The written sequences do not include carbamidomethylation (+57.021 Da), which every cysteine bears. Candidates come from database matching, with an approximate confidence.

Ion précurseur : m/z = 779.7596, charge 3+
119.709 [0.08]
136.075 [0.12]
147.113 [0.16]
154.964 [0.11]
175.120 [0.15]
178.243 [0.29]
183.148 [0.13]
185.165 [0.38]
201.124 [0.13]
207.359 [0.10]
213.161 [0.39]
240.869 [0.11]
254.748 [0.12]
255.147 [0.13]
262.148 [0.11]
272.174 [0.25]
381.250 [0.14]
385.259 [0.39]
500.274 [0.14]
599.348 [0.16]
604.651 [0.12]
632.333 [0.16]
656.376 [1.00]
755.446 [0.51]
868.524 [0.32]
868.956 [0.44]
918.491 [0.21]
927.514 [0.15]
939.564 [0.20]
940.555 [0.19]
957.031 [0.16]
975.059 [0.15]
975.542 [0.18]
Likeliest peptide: VLVDPGMTILQACALVGVDIPR, probable, 90%
Calculated monoisotopic mass: 2336.2596 Da
Precursor error: -1.1 ppm
Share of listed intensity explained: 54%
Protein's organism: Caenorhabditis elegans
Precursor neutral mass: 2336.257 Da
Residues the ladder does not order: V1-L2, V3-C13
Labelled peaks: y1 at 175.12, a2 at 185.17, b2 at 213.16, y2-NH3 at 255.15, y2 at 272.17, y3 at 385.26, y4 at 500.27, y5 at 599.35, y6 at 656.38, y7 at 755.45, y8 at 868.52, y9 at 939.56

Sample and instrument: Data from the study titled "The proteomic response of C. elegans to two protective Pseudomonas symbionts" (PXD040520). Taxon: Caenorhabditis elegans. Recorded for this sample: material: whole body; genotype: wild type; treatment: Escherichia coli OP50 (control); time: 12 h post L4 (young adult); medium: peptone-free medium plates. The digestion used trypsin. Mass spectrometer Orbitrap Fusion Lumos, fragmentation HCD.